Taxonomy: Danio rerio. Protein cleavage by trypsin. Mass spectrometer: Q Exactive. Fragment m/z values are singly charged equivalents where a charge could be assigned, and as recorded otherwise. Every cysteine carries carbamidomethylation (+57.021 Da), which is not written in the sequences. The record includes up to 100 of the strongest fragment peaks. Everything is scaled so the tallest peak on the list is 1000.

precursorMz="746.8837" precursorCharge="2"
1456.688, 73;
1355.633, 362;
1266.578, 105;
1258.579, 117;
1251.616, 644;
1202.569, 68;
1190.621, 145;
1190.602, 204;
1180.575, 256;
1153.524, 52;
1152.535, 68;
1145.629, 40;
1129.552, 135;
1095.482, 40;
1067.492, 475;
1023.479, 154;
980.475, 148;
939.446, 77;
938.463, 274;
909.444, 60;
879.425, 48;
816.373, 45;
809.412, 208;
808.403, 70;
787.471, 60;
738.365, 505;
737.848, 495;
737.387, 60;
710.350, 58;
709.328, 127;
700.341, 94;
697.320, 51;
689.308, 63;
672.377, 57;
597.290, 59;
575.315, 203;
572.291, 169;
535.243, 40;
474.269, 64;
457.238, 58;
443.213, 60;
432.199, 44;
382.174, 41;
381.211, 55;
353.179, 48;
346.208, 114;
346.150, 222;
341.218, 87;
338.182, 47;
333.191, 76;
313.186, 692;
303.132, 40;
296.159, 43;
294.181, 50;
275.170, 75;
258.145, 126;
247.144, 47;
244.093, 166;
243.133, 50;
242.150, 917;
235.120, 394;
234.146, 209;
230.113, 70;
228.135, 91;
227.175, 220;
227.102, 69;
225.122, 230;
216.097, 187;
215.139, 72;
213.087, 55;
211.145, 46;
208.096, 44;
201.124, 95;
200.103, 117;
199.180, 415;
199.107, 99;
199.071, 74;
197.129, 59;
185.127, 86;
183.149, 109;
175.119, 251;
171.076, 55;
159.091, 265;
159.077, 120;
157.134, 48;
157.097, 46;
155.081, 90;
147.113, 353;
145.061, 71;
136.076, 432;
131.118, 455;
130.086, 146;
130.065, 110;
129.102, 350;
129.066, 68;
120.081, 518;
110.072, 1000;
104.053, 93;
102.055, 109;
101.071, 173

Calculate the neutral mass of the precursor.
That works out to 1491.753 Da: (m/z − 1.00728) × 2.

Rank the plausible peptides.
LQALEEAYTQAQK, 99%

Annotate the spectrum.
Imm-Q (101.07) | Imm-E (102.06) | y1-H2O (129.10) | y1-NH3 (130.09) | Imm-Y (136.08) | y1 (147.11) | b2-NH3 (225.12) | b2 (242.15) | y2-NH3 (258.15) | y2 (275.17) | b3-NH3 (296.16) | b3 (313.19) | y3 (346.21) | internal ALEE (443.21) | y4-NH3 (457.24) | y4 (474.27) | y5 (575.32) | b7-H2O (737.39) | y7 (809.41) | y8 (938.46) | y9 (1067.49) | b10-H2O (1129.55) | y10 (1180.58) | y11 (1251.62)

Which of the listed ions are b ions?
b2 and b3.